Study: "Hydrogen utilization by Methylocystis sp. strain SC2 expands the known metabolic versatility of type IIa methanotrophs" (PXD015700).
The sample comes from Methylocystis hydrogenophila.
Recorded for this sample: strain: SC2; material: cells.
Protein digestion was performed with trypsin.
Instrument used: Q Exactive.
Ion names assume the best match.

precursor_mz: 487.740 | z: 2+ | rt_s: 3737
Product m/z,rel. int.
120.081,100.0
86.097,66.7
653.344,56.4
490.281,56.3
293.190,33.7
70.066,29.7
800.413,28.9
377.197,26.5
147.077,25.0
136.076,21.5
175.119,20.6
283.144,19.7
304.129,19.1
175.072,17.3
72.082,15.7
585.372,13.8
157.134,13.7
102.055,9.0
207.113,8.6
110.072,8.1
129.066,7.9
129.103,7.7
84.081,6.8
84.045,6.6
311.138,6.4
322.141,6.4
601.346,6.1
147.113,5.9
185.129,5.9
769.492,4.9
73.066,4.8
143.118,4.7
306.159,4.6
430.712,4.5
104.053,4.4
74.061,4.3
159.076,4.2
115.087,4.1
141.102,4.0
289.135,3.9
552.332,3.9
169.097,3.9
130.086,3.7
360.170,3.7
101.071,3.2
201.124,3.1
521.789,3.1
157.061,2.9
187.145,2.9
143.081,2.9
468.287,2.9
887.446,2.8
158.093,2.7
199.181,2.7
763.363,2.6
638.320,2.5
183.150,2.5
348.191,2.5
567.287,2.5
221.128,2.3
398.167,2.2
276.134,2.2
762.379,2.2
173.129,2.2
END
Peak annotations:
ion	m/z
y1	175.119
y2	306.159
y3	377.197
y4	490.281
y5	653.344
y6	800.413
y7	887.446
b2	175.072
b3	322.141
y1-NH3	158.093
y2-NH3	289.135
y3-NH3	360.170
b2-H2O	157.061
b3-H2O	304.129
a2	147.077
int. LA-CO	157.134
int. LA	185.129
int. FY-CO	283.144
int. FY	311.138
int. YLA	348.191
Imm-L/I	86.097
Imm-M	104.053
Imm-F	120.081
Imm-Y	136.076
Likeliest peptide: SSFYLAMR - 0.99
Mods: none; Elemental formula: C44H67N11O12S; Bond coverage: 7 of 7; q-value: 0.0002